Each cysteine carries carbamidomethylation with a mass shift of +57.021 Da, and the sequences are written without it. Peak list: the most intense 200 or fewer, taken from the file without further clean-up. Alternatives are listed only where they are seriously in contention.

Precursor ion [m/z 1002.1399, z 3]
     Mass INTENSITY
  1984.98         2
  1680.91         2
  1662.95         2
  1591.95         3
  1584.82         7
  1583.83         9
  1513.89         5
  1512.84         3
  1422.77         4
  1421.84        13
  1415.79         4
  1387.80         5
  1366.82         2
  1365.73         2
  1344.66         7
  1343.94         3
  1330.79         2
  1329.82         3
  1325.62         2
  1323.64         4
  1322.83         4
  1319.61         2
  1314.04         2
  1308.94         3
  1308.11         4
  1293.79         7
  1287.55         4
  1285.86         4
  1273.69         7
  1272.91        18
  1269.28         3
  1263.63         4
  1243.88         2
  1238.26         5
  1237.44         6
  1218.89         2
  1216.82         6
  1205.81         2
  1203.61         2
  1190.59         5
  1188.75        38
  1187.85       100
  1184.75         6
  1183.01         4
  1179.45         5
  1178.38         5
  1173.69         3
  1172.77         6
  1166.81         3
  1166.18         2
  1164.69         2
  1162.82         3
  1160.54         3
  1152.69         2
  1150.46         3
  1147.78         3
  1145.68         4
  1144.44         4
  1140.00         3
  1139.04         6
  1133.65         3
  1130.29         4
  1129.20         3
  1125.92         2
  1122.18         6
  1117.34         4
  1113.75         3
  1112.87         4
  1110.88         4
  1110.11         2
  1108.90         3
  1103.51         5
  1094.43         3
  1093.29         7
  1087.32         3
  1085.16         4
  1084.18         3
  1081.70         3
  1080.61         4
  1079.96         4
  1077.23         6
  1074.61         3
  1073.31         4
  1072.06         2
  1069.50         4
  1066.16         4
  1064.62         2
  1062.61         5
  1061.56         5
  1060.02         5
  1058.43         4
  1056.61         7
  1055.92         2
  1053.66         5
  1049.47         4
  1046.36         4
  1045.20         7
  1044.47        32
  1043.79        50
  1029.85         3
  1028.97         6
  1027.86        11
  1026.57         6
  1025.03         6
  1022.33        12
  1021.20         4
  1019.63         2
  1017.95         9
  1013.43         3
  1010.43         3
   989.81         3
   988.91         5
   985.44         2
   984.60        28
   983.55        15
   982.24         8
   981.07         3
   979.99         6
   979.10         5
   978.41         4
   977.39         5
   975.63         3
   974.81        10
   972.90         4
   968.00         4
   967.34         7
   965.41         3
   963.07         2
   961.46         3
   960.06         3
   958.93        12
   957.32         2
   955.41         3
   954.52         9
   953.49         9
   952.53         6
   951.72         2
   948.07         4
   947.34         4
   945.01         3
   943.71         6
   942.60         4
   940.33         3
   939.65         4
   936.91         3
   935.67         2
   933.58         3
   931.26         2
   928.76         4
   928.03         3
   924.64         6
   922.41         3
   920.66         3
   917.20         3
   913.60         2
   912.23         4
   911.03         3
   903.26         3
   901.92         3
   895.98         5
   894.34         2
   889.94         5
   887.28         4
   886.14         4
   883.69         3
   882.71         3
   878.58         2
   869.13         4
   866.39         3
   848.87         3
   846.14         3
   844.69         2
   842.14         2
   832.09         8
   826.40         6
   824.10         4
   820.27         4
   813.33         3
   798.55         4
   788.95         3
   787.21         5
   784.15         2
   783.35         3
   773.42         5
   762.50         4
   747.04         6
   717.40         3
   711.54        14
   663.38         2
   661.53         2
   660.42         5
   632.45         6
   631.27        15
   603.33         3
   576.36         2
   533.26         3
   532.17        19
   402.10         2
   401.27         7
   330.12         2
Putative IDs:
1) [Gln->pyro-Glu]-QFAAMVPPQHAGFFAPCDYLLQAAASGR: confident
Modified residues: cyclisation to pyroglutamate on the N-terminus; Chemical formula: C137H198N36O37S2; Theoretical neutral mass: 3003.4160 Da; Error: -6.0 ppm; Intensity explained: 23%; Bond coverage: 11 of 27; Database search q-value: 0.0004; Precursor neutral mass: 3003.398 Da
Marked peaks: 330.12 (b(3)), 401.27 (b(4)), 402.10 (b(4) isotope), 532.17 (b(5) or y(6)), 631.27 (b(6)), 632.45 (b(6) isotope), 660.42 (y(7)), 661.53 (y(7) isotope), 711.54 (y(13)++), 773.42 (y(8)), 953.49 (b(9)), 1017.95 (y(19)-H2O++ or y(19)-NH3++), 1187.85 (y(22)++), 1272.91 (b(23)++), 1365.73 (b(13)), 1366.82 (b(13) isotope), 1421.84 (y(13)), 1422.77 (y(13) isotope), 1512.84 (b(14)), 1583.83 (b(15)), 1584.82 (b(15) isotope), 1680.91 (b(16))

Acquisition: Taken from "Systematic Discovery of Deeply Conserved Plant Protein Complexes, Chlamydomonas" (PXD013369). organism=Chlamydomonas reinhardtii. The sample: run type: fraction series; strain: UTEX 2337 (cell wall-less); material: whole cells; extract: nuclear extract (CelLytic PN kit); method: size exclusion fractionation (BioSep-SEC-s4000), Orbitrap Fusion; fraction: 34. The protease used was trypsin. Fragment tolerance: 0.5 m/z.